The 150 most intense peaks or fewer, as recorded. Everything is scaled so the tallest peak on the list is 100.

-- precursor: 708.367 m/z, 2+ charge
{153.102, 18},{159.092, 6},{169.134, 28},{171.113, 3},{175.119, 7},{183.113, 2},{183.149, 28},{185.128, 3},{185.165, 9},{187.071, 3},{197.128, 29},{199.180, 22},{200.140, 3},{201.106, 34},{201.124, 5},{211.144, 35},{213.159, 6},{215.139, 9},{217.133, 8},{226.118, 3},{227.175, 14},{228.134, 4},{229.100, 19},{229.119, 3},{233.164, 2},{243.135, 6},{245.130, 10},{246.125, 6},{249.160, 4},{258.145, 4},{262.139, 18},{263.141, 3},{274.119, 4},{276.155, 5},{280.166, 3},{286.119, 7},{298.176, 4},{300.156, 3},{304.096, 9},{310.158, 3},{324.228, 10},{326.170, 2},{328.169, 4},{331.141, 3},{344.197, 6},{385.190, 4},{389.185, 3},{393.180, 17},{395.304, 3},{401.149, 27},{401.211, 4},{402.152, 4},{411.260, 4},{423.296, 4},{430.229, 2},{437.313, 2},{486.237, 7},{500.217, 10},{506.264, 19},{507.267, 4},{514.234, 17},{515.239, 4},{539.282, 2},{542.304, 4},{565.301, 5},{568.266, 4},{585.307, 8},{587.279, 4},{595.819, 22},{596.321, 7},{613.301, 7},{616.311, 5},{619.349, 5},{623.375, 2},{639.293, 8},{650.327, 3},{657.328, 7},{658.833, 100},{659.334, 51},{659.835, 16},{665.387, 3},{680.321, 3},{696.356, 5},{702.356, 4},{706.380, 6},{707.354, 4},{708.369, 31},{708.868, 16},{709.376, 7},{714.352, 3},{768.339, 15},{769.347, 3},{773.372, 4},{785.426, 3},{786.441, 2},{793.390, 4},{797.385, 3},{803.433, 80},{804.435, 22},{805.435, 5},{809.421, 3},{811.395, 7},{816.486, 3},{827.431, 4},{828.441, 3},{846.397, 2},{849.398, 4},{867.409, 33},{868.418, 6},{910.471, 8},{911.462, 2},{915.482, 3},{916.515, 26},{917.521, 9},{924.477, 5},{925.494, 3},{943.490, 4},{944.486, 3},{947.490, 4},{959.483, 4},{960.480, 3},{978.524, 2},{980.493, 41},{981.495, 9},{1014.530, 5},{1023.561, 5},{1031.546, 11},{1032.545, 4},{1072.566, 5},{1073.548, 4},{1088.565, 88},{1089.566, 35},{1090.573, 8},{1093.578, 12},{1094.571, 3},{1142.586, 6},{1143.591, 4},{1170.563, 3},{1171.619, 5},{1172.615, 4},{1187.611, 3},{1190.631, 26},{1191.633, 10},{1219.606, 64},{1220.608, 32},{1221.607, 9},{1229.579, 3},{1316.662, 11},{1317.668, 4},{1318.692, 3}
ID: VPMGDLPSILMDK
Confidence in the match: 99%
Monoisotopic mass: 1414.7200 Da
Intensity explained: 67%
Bond coverage: 11 of 12
Precursor neutral mass: 1414.719 Da
Order not shown by the fragments: D12-K13
Peak annotations: [(169.134, "a2"), (183.113, "int SI-H2O"), (183.149, "int LP-CO"), (197.128, "b2"), (199.180, "int IL-CO"), (201.106, "int PM-CO"), (201.124, "int SI"), (211.144, "int LP"), (227.175, "int IL"), (229.100, "int PM"), (229.119, "int DL"), (245.130, "int LM"), (262.139, "y2"), (263.141, "y2 isotope"), (280.166, "int LPS-H2O"), (298.176, "int LPS"), (304.096, "int MGD"), (310.158, "b3-H2O"), (326.170, "int DLP"), (328.169, "b3"), (385.190, "b4"), (393.180, "y3"), (401.149, "int PMGD"), (402.152, "int PMGD isotope"), (411.260, "int LPSI"), (500.217, "b5"), (506.264, "y4"), (507.267, "y4 isotope"), (514.234, "int PMGDL"), (515.239, "int PMGDL isotope"), (542.304, "int PSILM"), (585.307, "a6"), (613.301, "b6"), (619.349, "y5"), (657.328, "int PSILMD"), (658.833, "y12^2"), (659.334, "y12^2 isotope"), (659.835, "y12^2 2nd isotope"), (706.380, "y6"), (708.369, "precursor^2"), (708.868, "precursor^2 isotope"), (785.426, "y7-H2O"), (797.385, "b8"), (803.433, "y7"), (804.435, "y7 isotope"), (805.435, "y7 2nd isotope"), (910.471, "b9"), (916.515, "y8"), (917.521, "y8 isotope"), (1023.561, "b10"), (1031.546, "y9"), (1032.545, "y9 isotope"), (1088.565, "y10"), (1089.566, "y10 isotope"), (1090.573, "y10 2nd isotope"), (1219.606, "y11"), (1220.608, "y11 isotope"), (1221.607, "y11 2nd isotope"), (1316.662, "y12"), (1317.668, "y12 isotope")]

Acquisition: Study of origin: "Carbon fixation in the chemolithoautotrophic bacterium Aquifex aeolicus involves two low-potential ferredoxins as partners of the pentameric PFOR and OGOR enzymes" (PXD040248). Sample species: Aquifex aeolicus. Recorded for this sample: strain: VF5; material: cells; medium: SME mineral medium with thiosulfate under H2/CO2; time: late exponential phase; extract: total protein extract (5% SDS), S-Trap digestion. Proteolysis was carried out with trypsin. Note that the data were acquired on Q Exactive with HCD fragmentation.